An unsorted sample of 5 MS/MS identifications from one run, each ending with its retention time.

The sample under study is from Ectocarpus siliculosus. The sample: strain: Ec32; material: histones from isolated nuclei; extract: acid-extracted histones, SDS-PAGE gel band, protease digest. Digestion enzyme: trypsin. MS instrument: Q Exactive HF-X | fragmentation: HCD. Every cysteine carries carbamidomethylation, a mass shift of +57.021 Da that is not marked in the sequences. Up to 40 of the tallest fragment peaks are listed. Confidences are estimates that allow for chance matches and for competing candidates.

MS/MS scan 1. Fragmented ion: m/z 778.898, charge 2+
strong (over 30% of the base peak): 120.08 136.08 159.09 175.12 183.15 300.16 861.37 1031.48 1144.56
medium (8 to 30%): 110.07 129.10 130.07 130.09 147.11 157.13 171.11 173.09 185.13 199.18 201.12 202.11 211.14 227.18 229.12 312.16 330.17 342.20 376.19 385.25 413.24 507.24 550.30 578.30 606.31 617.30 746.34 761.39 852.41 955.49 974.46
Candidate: LADLLGLDENQAER 0.99
Marked peaks:
1031.48,y9
300.16,b3
175.12,y1
1144.56,y10
861.37,y7
413.24,b4
385.25,a4
746.34,y6
229.12,DL internal
974.46,y8
201.12,DL-28 internal
185.13,b2
171.11,LG internal
157.13,a2
342.20,DLL internal
227.18,LL internal
199.18,LL-28 internal
617.30,y5
RT (min): 67.9

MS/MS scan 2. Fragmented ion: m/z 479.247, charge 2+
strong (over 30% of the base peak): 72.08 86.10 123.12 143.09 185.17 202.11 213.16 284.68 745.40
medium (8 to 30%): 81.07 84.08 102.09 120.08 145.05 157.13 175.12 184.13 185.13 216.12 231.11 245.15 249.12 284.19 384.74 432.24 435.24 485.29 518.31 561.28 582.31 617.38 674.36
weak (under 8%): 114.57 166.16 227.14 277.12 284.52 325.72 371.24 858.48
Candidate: EFVFLM[Oxidation]R 0.95
Marked peaks:
72.08,Imm-V
86.10,Imm-L/I
120.08,Imm-F
249.12,a2
175.12,y1
518.31,y4-64
582.31,y4
435.24,y3
617.38,y5-64
277.12,b2
371.24,y3-64
Likely also present: VLALEWAR, 2+, precursor 479.28. Ions: b2 213.16, y3 432.24, y4 561.28, y5 674.36, y6 745.40, y7 858.48
RT (min): 63.0

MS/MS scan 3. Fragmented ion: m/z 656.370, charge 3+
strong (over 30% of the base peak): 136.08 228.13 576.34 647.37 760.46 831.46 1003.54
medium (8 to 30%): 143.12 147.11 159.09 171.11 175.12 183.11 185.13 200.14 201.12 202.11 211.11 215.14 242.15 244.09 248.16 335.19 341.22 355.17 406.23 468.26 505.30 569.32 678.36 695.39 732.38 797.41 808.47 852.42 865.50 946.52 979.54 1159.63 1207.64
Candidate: LNLPAWLGVGDALAAVASTK 0.99
Marked peaks:
647.37,y7
228.13,b2
576.34,y6
1003.54,y11
760.46,y8
355.17,PAW internal
406.23,y4
505.30,y5
865.50,b8
335.19,y3
695.39,b6
159.09,y3-18^2
1159.63,y13
147.11,y1
468.26,LPAW internal
171.11,LG internal
341.22,b3
211.11,b2-17
185.13,AL internal
946.52,y10
143.12,LG-28 internal
808.47,b7
244.09,GDA internal
200.14,a2
242.15,AAV internal
678.36,b6-17
248.16,y2
1207.64,b12
RT (min): 105.2

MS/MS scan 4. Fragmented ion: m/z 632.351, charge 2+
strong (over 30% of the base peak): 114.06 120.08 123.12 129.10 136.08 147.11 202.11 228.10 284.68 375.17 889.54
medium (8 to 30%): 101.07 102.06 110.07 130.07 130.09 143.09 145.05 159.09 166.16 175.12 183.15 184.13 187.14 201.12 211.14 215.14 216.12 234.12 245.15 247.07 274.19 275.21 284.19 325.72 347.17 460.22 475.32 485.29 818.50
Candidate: [Acetyl]-ANFATLESLKK 0.99
Marked peaks:
120.08,Imm-F
228.10,b2
129.10,y1-18
889.54,y8
375.17,b3
147.11,y1
114.06,b1
818.50,y7
102.06,Imm-E
347.17,a3
130.09,y1-17
475.32,y4
275.21,y2
RT (min): 64.4

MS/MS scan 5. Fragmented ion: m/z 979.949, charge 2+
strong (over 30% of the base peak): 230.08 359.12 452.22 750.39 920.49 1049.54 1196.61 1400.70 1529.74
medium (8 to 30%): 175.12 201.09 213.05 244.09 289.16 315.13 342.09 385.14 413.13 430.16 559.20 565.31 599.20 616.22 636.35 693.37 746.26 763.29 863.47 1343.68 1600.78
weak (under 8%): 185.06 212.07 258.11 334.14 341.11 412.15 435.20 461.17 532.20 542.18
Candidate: DNEAEGFFEGLGGAIYNR 0.99
Marked peaks:
1196.61,y11
920.49,y9
750.39,y7
1400.70,y13
1049.54,y10
359.12,b3
230.08,b2
452.22,y3
1529.74,y14
1343.68,y12
693.37,y6
430.16,b4
413.13,b4-17
565.31,y4
342.09,b3-17
863.47,y8
175.12,y1
289.16,y2
1600.78,y15
213.05,b2-17
746.26,b7-17
763.29,b7
616.22,b6
636.35,y5
244.09,NE internal
201.09,EA internal
559.20,b5
315.13,NEA internal
599.20,b6-17
258.11,AEG internal
435.20,y3-17
212.07,b2-18
334.14,EGF internal
341.11,b3-18
542.18,b5-17
412.15,b4-18
RT (min): 91.0